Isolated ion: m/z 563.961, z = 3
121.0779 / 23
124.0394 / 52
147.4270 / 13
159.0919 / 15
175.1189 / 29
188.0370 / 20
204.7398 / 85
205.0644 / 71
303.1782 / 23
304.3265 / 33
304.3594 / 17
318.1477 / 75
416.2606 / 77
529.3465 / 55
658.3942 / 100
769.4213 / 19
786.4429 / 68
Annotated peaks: 658.3942: y5+, 416.2606: y3+, 318.1477: b3+, 205.0644: b2+, 786.4429: y6+, 529.3465: y4+, 175.1189: y1+, 303.1782: y2+, 769.4213: y6-NH3+
Call: GM(ox)LMVQDLQELIQR (confidence 99%)
Modifications: oxidation on M2
Intensity explained: 67%
Bond coverage: 8 of 13
Protein: Plugin (AGAP009368, D2K8K7)

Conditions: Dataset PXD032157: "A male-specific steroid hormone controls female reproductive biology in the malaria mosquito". Sample organism: Anopheles gambiae str. PEST. Sample conditions: material: female atrium (lower reproductive tract); treatment: mated to unlabelled male; time: 24 hours post-mating; extract: pellet (insoluble fraction). Protease for the digest: trypsin. How were the spectra acquired? On Q Exactive HF, using HCD.